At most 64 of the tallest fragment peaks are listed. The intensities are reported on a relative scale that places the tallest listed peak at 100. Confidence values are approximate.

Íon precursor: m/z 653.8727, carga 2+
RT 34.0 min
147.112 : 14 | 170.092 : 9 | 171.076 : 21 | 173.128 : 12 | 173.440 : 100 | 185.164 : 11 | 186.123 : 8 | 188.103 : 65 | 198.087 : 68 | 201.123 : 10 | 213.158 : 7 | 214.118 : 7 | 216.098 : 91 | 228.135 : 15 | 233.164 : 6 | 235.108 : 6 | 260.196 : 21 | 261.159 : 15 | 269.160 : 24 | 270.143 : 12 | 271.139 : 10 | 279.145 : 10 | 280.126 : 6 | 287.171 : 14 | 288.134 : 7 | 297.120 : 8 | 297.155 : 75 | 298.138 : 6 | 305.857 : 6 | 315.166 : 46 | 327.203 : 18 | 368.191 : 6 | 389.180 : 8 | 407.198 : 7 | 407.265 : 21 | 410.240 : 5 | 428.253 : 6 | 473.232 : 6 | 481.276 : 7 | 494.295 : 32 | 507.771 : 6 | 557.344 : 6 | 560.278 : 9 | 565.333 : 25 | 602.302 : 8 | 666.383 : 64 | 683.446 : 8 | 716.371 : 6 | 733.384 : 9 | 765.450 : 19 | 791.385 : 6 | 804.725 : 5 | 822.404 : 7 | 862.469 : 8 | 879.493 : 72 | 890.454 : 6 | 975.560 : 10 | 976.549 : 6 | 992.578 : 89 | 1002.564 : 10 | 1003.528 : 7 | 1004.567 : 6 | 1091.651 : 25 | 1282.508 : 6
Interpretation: NTVLNVTASFLK [almost certain]
Bonds covered: 10 of 11
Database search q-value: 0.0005
Protein: Sporulation protein (CD630_27170, Q183F0)
Position in protein: 12-23
Observed mass: 1305.731 Da
Order not shown by the fragments: N1-T2
Annotation: 147.11 = y1; 173.13 = internal TV-CO; 185.16 = internal VL-CO; 186.12 = internal NV-CO; 188.10 = a2; 198.09 = b2-H2O; 201.12 = internal TV; 213.16 = internal VL; 214.12 = internal NV; 216.10 = b2; 228.14 = internal LN; 233.16 = internal FL-CO; 235.11 = internal SF; 260.20 = y2; 261.16 = internal FL; 287.17 = a3; 297.16 = b3-H2O; 298.14 = b3-NH3; 315.17 = b3; 327.20 = internal VLN; 407.27 = y3; 410.24 = b4-H2O; 428.25 = b4; 494.30 = y4; 565.33 = y5; 666.38 = y6; 765.45 = y7; 862.47 = y8-NH3; 879.49 = y8; 975.56 = y9-NH3; 992.58 = y9; 1091.65 = y10

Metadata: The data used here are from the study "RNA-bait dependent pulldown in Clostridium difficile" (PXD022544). The sample comes from Clostridioides difficile 630. Conditions of this sample: strain: 630; material: cell lysate; extract: RNA-bait pull-down eluate (streptavidin beads). Digestion of the proteins employed trypsin. Spectra from Orbitrap Fusion, fragmentation method HCD.